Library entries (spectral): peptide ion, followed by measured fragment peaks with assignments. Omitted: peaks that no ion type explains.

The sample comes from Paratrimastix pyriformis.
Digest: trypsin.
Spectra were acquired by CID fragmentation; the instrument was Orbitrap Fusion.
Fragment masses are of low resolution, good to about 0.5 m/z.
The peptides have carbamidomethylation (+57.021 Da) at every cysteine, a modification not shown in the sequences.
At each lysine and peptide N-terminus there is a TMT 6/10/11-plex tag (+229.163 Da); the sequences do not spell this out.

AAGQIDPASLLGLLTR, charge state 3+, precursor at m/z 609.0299
276.19: 50 <y2>; 389.34: 31 <y3>; 521.16: 100 <y10++ or b9++>
559.38: 83 <y5>; 560.45: 27 <y5 13C>; 568.51: 92 <b10-H2O++>
634.11: 78 <b11++>; 662.76: 59 <b12++>; 670.42: 18 <b5>
672.43: 27 <y6>; 775.51: 71 <b14++>; 785.44: 38 <b6>
Chance of being right: 99%

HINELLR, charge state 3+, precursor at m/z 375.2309
175.11: 9 <y1>; 288.30: 26 <y2>; 297.78: 57 <b3++>
322.80: 6 <y5++>; 362.23: 37 <b4++>; 367.23: 78 <b1>
368.16: 5 <b1 13C>; 369.48: 100 <parent-H2O+++>; 401.28: 28 <y3>
402.14: 3 <y3 13C>; 418.71: 8 <b5++>; 480.25: 17 <b2>
481.35: 2 <b2 13C>; 530.26: 38 <y4>; 531.42: 3 <y4 13C>
594.37: 2 <b3>; 644.39: 34 <y5>
Chance of being right: 99%

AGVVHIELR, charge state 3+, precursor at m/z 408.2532
175.20: 5 <y1>; 288.33: 40 <y2>; 334.32: 69 <y5++>
347.31: 97 <b5++>; 358.27: 3 <b2>; 383.87: 7 <y6++>
399.27: 5 <y3-H2O>; 417.28: 30 <y3>; 418.26: 3 <y3 13C>
429.33: 3 <a3>; 457.29: 37 <b3>; 458.20: 4 <b3 13C>
468.40: 32 <b7++>; 524.84: 6 <b8++>; 530.48: 93 <y4>
556.35: 100 <b4>; 557.43: 10 <b4 13C>; 667.55: 21 <y5>
693.43: 4 <b5>
Chance of being right: 99%

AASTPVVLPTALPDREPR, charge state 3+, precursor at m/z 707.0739
272.22: 22 <y2>; 279.33: 7 <y4++>; 329.23: 9 <b5++>
372.29: 2 <b2>; 459.29: 3 <b3>; 542.33: 2 <b4-H2O>
560.38: 8 <b4>; 752.39: 4 <y6-NH3>; 756.41: 6 <b6>
780.48: 4 <y14++>; 855.44: 7 <b7>; 910.48: 23 <y17++>
924.52: 100 <b16++>; 968.52: 7 <b8>; 969.39: 2 <b8 13C>
1134.64: 3 <y10-NH3>; 1562.97: 4 <b14>
Chance of being right: 99%

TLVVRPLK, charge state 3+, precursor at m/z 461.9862
331.33: 6 <b1>; 376.26: 29 <y1>; 377.33: 6 <y1 13C>
399.91: 100 <b5++>; 444.32: 12 <b2>; 445.24: 5 <b2 13C>
489.36: 8 <y2>; 504.94: 11 <b7++>; 527.48: 14 <y7++>
543.30: 33 <b3>; 544.23: 5 <b3 13C>; 586.33: 84 <y3>
587.38: 18 <y3 13C>; 642.31: 14 <b4>; 781.47: 7 <b5-NH3>
Chance of being right: 99%

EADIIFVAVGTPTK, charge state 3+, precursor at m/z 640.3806
287.74: 3 <y3++>; 338.30: 2 <y4++>; 376.28: 5 <y1>
459.94: 24 <b6++>; 509.49: 61 <b7++>; 545.00: 100 <b8++>
556.33: 2 <y3-H2O>; 574.31: 52 <y3>; 575.34: 15 <y3 13C>
594.83: 40 <b9++>; 623.11: 41 <b10++>; 634.53: 34 <parent-H2O+++>
673.62: 75 <b11++>; 675.35: 13 <y4>; 676.53: 4 <y4 13C>
714.39: 47 <y5-H2O>; 715.58: 17 <y5-H2O 13C>; 732.39: 21 <y5>
733.58: 7 <y5 13C>; 771.41: 13 <b5>; 813.47: 13 <y6-H2O>
814.56: 7 <y6-H2O 13C>; 918.42: 10 <b6>; 1017.52: 5 <b7>
1018.53: 4 <b7 13C>; 1088.62: 8 <b8>; 1089.59: 6 <b8 13C>
Chance of being right: 99%